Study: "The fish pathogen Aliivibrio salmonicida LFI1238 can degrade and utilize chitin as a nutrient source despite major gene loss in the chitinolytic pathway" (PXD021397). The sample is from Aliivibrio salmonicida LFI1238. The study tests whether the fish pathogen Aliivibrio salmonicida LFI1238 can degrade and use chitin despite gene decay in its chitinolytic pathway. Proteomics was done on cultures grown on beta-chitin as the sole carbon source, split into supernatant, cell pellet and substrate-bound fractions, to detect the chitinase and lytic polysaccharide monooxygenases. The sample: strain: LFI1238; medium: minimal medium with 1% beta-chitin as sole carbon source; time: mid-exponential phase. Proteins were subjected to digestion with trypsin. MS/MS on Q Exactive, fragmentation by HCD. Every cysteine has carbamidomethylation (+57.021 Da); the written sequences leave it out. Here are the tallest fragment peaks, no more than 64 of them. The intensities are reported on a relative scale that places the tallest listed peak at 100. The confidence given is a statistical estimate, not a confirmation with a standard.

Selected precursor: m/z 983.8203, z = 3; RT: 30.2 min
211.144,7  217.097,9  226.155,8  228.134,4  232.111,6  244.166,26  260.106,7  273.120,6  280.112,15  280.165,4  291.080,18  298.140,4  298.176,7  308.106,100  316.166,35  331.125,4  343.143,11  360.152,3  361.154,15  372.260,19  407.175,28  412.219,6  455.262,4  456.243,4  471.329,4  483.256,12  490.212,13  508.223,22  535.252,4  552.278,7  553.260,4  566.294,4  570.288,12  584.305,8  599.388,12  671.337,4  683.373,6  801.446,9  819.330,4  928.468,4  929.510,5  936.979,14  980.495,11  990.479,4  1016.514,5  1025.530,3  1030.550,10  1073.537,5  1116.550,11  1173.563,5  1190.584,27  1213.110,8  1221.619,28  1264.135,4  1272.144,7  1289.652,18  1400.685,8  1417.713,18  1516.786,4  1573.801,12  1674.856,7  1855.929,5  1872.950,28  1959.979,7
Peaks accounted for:
211.14 internal-PI
226.16 y2-H2O
228.13 internal-VQ
232.11 internal-CV-CO
244.17 y2
260.11 internal-CV
273.12 internal-SNA
280.11 a2
280.17 internal-VTP-H2O
298.18 internal-VTP
308.11 b2
331.13 internal-QSD
343.14 internal-CVT-H2O
360.15 internal-SNAS
361.15 internal-CVT
372.26 y3
407.18 b3
412.22 internal-PISN
456.24 internal-PTTGV
471.33 y4
483.26 internal-PISNA
490.21 b4-H2O
508.22 b4
570.29 internal-PISNAS
584.31 internal-PTTGVQ
599.39 y5
801.45 y7
928.47 y17-NH3++
929.51 y8
936.98 y17++
980.50 y18++
990.48 b9
1030.55 y9
1116.55 y21++
1173.56 y10-NH3
1190.58 y10
1213.11 y23-NH3++
1221.62 y23++
1272.14 y24++
1289.65 y11
1400.69 y12-NH3
1417.71 y12
1516.79 y13
1573.80 y14
1674.86 y15
1855.93 y17-NH3
1872.95 y17
1959.98 y18
Peptide candidates:
1) FCVTPISNASPTTGVQVCTQSDQVKPK - 99%
Modified residues: only the fixed ones
Chemical formula: C125H205N35O43S2
Share of listed intensity explained: 84%
Bond coverage: 19 of 26
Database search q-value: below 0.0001
Observed mass: 2948.439 Da
Order not shown by the fragments: F1-C2, P5-I6, S7-A9, P11-T12, S21-D22, P26-K27